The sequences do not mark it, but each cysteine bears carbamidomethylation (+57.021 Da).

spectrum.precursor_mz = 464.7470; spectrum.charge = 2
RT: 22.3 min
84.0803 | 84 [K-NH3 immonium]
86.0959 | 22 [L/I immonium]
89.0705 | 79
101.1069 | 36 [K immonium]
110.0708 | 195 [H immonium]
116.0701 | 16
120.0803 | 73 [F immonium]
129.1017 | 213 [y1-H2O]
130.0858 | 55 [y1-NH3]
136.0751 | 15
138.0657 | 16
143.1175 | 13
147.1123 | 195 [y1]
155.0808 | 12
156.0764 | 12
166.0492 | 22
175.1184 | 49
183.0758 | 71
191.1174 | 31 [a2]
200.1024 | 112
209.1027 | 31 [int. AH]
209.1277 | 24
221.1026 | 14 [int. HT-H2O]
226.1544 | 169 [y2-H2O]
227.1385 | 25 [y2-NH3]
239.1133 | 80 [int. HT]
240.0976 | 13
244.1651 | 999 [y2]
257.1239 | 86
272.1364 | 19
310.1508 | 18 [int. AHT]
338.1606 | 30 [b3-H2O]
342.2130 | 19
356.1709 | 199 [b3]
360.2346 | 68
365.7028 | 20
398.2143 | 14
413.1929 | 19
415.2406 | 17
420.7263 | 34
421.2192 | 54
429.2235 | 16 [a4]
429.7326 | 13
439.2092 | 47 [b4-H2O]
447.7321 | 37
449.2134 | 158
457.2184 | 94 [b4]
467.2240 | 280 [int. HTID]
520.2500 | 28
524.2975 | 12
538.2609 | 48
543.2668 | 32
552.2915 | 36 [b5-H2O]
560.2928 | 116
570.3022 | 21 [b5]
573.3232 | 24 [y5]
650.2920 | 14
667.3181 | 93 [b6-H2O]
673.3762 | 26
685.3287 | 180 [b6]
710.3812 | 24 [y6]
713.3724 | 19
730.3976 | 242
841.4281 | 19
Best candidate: FAHTIDPK
Estimated confidence: 99%
Close rivals: none close
Modified residues: none
Elemental formula: C43H65N11O12
Share of listed intensity explained: 68%
Bonds covered: 6 of 7

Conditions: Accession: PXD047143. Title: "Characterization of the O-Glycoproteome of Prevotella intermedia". Species: Prevotella intermedia ATCC 25611 = DSM 20706. Recorded for this sample: strain: ATCC 25611. Digest: trypsin. The instrument in this experiment was Orbitrap Fusion Lumos.